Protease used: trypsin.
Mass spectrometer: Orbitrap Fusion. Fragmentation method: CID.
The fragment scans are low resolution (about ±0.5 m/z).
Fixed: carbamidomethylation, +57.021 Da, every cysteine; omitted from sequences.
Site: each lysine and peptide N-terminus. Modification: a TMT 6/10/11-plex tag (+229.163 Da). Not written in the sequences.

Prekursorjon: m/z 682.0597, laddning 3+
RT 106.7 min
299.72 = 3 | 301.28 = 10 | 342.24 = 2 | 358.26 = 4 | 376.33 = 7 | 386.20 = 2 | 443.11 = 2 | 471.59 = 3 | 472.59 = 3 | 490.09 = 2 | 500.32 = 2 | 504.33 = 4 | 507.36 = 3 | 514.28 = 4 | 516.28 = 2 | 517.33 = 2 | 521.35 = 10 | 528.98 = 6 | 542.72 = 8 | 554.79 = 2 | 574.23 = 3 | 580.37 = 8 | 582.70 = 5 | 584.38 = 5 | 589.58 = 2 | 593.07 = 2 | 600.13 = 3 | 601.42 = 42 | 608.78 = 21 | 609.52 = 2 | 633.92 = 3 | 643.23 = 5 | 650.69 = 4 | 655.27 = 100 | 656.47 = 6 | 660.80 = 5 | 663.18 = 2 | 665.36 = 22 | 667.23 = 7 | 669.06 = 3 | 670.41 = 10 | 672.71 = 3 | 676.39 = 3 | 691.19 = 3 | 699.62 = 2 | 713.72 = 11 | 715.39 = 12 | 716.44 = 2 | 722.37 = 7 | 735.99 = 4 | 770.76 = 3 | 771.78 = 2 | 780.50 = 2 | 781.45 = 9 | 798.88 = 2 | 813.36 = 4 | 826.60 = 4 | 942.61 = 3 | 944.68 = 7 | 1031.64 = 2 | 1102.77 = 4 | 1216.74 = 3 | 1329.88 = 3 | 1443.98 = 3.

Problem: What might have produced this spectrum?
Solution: QILTQMSAGGLNPQK (0.99)

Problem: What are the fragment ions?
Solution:
- 601.42: y3
- 665.36: b11^2
- 608.78: b10^2
- 715.39: y4
- 713.72: b12-H2O^2
- 301.28: y3^2
- 542.72: b8-H2O^2 or y9-NH3^2
- 580.37: b9^2
- 944.68: b6
- 376.33: y1
- 504.33: y2
- 1102.77: b8
- 1216.74: b10
- 1329.88: b11
- 942.61: y7
- 1031.64: b7
- 716.44: y4 M+1

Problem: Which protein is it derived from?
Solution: HECT E3 ubiquitin ligase (PAPYR_1323, A0ABQ8UTH5), residues 4901 to 4915.

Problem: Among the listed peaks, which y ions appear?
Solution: y1, y2, y3, y4 and y7.

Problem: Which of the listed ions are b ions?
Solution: b6, b7, b8, b9, b10 and b11.

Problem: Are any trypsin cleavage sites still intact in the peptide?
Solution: None present.